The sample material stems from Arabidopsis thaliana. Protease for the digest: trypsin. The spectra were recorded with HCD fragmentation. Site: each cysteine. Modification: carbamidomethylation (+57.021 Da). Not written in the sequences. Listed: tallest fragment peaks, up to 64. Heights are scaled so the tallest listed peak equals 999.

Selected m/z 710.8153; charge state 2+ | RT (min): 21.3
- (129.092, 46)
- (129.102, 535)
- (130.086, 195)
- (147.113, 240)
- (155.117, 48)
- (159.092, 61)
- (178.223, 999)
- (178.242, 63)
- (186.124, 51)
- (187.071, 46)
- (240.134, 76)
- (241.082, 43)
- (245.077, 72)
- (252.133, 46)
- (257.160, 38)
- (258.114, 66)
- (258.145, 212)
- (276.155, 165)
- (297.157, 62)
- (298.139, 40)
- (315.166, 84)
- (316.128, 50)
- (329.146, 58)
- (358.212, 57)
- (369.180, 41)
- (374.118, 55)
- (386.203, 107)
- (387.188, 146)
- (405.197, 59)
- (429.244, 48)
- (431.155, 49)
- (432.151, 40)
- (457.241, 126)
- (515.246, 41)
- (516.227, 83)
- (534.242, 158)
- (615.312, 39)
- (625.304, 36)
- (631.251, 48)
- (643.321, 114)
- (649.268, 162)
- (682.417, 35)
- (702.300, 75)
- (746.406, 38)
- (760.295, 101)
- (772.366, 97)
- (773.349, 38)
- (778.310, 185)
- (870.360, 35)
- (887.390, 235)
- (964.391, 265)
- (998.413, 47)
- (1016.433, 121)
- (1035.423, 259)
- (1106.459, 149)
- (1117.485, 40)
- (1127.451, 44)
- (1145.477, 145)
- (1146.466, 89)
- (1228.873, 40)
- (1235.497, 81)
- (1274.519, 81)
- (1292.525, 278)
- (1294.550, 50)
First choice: KGEAAWEDEEEK 0.99
PTMs: none | Formula: C60H89N15O25 | Backbone bonds with an ion: 11 of 11 | Neutral mass: 1419.616 Da | Residues the ladder does not order: none
Peak identities:
147.11 → y1
276.16 → y2
405.20 → y3
534.24 → y4
649.27 → y5
778.31 → y6
964.39 → y7
1035.42 → y8
1106.46 → y9
1235.50 → y10
1292.53 → y11
186.12 → b2
315.17 → b3
386.20 → b4
457.24 → b5
643.32 → b6
772.37 → b7
887.39 → b8
1016.43 → b9
1145.48 → b10
1274.52 → b11
129.10 → y1-H2O
130.09 → y1-NH3
258.15 → y2-H2O
387.19 → y3-H2O
516.23 → y4-H2O
631.25 → y5-H2O
760.30 → y6-H2O
297.16 → b3-H2O
298.14 → b3-NH3
369.18 → b4-NH3
625.30 → b6-H2O
870.36 → b8-NH3
998.41 → b9-H2O
429.24 → a5
1117.49 → a10
702.30 → prec-NH3++
187.07 → internal GE
245.08 → internal ED
316.13 → internal WE
329.15 → internal GEAA
374.12 → internal EDE
431.16 → internal WED
159.09 → immonium W